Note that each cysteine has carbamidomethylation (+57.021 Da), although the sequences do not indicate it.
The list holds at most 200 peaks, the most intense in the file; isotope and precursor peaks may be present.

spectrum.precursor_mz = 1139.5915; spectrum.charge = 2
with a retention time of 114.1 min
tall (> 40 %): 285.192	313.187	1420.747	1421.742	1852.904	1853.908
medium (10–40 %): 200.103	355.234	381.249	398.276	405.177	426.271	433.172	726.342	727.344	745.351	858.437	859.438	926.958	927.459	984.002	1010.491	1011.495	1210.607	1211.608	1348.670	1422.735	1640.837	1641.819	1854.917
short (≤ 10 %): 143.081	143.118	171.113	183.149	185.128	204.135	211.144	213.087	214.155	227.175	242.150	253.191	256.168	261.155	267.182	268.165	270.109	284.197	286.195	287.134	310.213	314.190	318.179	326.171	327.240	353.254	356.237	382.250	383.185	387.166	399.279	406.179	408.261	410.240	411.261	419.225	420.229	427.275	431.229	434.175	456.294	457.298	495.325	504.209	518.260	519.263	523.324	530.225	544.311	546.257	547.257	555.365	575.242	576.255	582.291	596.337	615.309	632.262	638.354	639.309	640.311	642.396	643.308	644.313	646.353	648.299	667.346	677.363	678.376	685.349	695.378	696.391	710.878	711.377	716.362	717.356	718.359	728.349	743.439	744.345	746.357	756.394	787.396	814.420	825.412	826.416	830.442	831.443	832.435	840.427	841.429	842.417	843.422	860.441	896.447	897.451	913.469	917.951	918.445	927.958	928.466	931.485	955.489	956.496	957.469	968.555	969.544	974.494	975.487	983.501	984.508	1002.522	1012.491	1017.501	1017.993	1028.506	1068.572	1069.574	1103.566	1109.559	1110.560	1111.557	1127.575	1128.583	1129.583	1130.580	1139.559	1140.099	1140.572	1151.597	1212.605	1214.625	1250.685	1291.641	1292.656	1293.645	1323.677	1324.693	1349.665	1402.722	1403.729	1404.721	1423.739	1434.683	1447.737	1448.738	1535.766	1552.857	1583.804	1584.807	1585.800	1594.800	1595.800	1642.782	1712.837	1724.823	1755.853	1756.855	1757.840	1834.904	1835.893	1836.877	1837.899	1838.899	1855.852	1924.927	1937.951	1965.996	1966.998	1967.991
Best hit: AAGILPDGYPITVNAVSGYTGGGK
ID confidence: 0.99
Formula: C102H160N26O33; Calculated mass: 2277.1641 Da; Share of listed intensity explained: 79%; Bonds covered: 21 of 23; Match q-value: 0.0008; Measured neutral mass: 2277.168 Da; Stretches of unproven order: G23-K24
Ion assignments: 143.08 -> b2 | 183.15 -> int. LP-CO | 200.10 -> b3 | 204.14 -> y2 | 211.14 -> int. LP | 213.09 -> int. PD | 227.18 -> int. IL | 242.15 -> int. AGI | 261.16 -> y3 | 270.11 -> int. PDG | 285.19 -> a4 | 286.20 -> a4 M+1 | 313.19 -> b4 | 314.19 -> b4 M+1 | 318.18 -> y4 | 326.17 -> int. LPD | 381.25 -> int. GILP | 382.25 -> int. GILP M+1 | 398.28 -> a5 | 399.28 -> a5 M+1 | 408.26 -> b5-H2O | 411.26 -> int. PITV | 419.23 -> y5 | 420.23 -> y5 M+1 | 426.27 -> b5 | 427.28 -> b5 M+1 | 431.23 -> int. GYPI | 433.17 -> int. PDGY | 434.18 -> int. PDGY M+1 | 495.33 -> a6 | 523.32 -> b6 | 530.23 -> int. PDGYP | 582.29 -> y6 | 596.34 -> int. PITVNA | 638.35 -> b7 | 639.31 -> y7 | 640.31 -> y7 M+1 | 643.31 -> int. PDGYPI | 644.31 -> int. PDGYPI M+1 | 677.36 -> b8-H2O | 695.38 -> b8 | 710.88 -> y15++ | 711.38 -> y15++ M+1 | 726.34 -> y8 | 727.34 -> y8 M+1 | 728.35 -> y8 M+2 | 825.41 -> y9 | 826.42 -> y9 M+1 | 830.44 -> a9 | 831.44 -> a9 M+1 | 840.43 -> b9-H2O | 841.43 -> b9-H2O M+1 | 858.44 -> b9 | 859.44 -> b9 M+1 | 860.44 -> b9 M+2 | 896.45 -> y10 | 897.45 -> y10 M+1 | 917.95 -> y19-H2O++ | 918.45 -> y19-H2O++ M+1 | 926.96 -> y19++ | 927.46 -> y19++ M+1 | 927.96 -> y19++ M+2 | 928.47 -> y19++ M+3 | 955.49 -> b10 | 974.49 -> y20-H2O++ | 983.50 -> y20++ | 984.00 -> y20++ M+1 | 984.51 -> y20++ M+2 | 1010.49 -> y11 | 1011.50 -> y11 M+1 | 1012.49 -> y11 M+2 | 1068.57 -> b11 | 1069.57 -> b11 M+1 | 1109.56 -> y12 | 1110.56 -> y12 M+1 | 1111.56 -> y12 M+2 | 1210.61 -> y13 | 1211.61 -> y13 M+1 | 1212.61 -> y13 M+2 | 1250.69 -> b13-H2O | 1402.72 -> y15-H2O | 1403.73 -> y15-NH3 | 1404.72 -> y15-NH3 M+1 | 1420.75 -> y15 | 1421.74 -> y15 M+1 | 1422.74 -> y15 M+2 | 1423.74 -> y15 M+3 | 1583.80 -> y16 | 1584.81 -> y16 M+1 | 1585.80 -> y16 M+2 | 1640.84 -> y17 | 1755.85 -> y18 | 1756.86 -> y18 M+1 | 1834.90 -> y19-H2O | 1835.89 -> y19-NH3 | 1852.90 -> y19 | 1853.91 -> y19 M+1 | 1854.92 -> y19 M+2 | 1966.00 -> y20 | 1967.00 -> y20 M+1 | 1967.99 -> y20 M+2
Probably co-isolated: GLLASGGEFVGYCPQTSVPALR (2+, m/z 1140.08): 171.11 -> b2 | 284.20 -> b3 | 355.23 -> b4 | 456.29 -> y4 | 555.37 -> y5 | 642.40 -> y6 | 685.35 -> b8 | 743.44 -> y7 | 931.49 -> b10 | 968.56 -> y9 | 1128.58 -> y10 | 1291.64 -> y11 | 1348.67 -> y12 | 1447.74 -> y13 | 1594.80 -> y14 | 1837.90 -> y17 | 1924.93 -> y18

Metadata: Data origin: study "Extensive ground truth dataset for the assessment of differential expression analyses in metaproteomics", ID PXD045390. The sample was digested using trypsin. Instrument: Orbitrap Exploris 480, HCD.